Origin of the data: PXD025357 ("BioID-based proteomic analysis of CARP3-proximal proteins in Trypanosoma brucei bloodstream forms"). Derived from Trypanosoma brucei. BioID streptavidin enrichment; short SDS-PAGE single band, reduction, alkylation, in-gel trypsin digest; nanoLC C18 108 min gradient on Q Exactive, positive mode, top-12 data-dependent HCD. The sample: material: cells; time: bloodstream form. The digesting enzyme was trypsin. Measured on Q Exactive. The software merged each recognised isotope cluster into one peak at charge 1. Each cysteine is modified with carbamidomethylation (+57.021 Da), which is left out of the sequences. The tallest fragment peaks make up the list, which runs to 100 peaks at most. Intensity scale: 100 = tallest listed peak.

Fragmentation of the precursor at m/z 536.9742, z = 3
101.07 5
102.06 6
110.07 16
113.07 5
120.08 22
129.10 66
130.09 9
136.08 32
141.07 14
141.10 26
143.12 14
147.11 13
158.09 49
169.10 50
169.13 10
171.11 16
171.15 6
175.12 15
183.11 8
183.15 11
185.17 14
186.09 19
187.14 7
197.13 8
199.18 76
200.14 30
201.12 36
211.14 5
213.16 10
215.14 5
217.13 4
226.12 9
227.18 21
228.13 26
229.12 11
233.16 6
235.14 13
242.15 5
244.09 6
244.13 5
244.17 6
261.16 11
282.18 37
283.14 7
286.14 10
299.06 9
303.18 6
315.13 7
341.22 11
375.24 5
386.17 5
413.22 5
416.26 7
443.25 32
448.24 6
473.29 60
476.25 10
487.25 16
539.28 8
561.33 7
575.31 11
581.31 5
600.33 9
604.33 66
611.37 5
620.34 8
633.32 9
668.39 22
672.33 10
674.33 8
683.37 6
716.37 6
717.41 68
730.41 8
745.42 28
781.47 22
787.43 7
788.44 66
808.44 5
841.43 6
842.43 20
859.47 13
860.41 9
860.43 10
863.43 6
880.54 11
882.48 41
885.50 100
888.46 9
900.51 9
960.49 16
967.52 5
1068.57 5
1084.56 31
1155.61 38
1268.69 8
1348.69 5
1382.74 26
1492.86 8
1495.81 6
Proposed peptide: IINISSVHGIVGSANK
How sure: very high
Molecular formula: C70H121N21O22 | Monoisotopic mass: 1607.8995 Da | Error: +0.8 ppm | Protein: 3-oxoacyl-[acyl-carrier-protein] reductase (Tb10.389.1850, Q389E9) | Location: 136-151 | Species: Trypanosoma brucei | Order not fixed by the main ion series: S6-V7, G9-I10, G12-A14
Fragment matches: y_1 = 147.11, y_2 = 261.16, y_5 = 476.25, y_6 = 575.31, y_8 = 745.42, y_9 = 882.48, y_11 = 1068.57, y_12 = 1155.61, y_13 = 1268.69, y_14 = 1382.74, y_15 = 1495.81, b_2 = 227.18, b_3 = 341.22, y_1-H2O = 129.10, y_1-NH3 = 130.09, y_2-NH3 = 244.13, y_14-NH3++ = 683.37, a_2 = 199.18, imm. H = 110.07